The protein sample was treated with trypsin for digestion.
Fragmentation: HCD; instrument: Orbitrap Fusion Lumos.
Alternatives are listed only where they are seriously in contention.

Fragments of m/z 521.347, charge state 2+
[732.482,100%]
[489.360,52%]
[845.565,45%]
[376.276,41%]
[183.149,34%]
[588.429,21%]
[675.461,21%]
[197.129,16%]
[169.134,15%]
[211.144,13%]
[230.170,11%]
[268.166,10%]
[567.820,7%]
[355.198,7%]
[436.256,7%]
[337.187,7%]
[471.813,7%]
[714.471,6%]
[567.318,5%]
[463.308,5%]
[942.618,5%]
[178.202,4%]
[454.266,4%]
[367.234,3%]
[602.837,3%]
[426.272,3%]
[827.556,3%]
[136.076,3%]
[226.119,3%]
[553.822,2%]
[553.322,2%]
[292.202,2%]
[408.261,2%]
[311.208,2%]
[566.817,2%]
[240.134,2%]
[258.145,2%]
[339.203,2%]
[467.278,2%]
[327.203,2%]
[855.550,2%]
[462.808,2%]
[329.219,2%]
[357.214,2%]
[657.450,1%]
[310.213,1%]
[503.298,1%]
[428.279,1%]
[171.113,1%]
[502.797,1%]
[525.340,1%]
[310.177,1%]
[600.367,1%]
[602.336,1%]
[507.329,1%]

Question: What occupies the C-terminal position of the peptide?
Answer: The residue is lysine (K).

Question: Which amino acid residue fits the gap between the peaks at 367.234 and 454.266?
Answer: A gap of 87.032 fits serine (S), residue mass 87.032.

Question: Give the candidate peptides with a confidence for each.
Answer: VPLGSVIK[TMT6plex] (confidence 0.99)

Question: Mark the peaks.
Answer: a2 = 169.13; int(LG) = 171.11; int(PL-28) = 183.15; b2 = 197.13; int(PL) = 211.14; intact tag = 230.17; int(LGS-18) = 240.13; int(LGS) = 258.15; int(PLG) = 268.17; b3-18 = 292.20; b3 = 310.21; int(PLGS) = 355.20; int(LGSV) = 357.21; b4 = 367.23; y1 = 376.28; a5 = 426.27; b5-18 = 436.26; b5 = 454.27; y7-18^2 = 462.81; y7^2 = 471.81; y2 = 489.36; y3 = 588.43; y4-18 = 657.45; y4 = 675.46; y5-18 = 714.47; y5 = 732.48; y6-18 = 827.56; y6 = 845.57; y7 = 942.62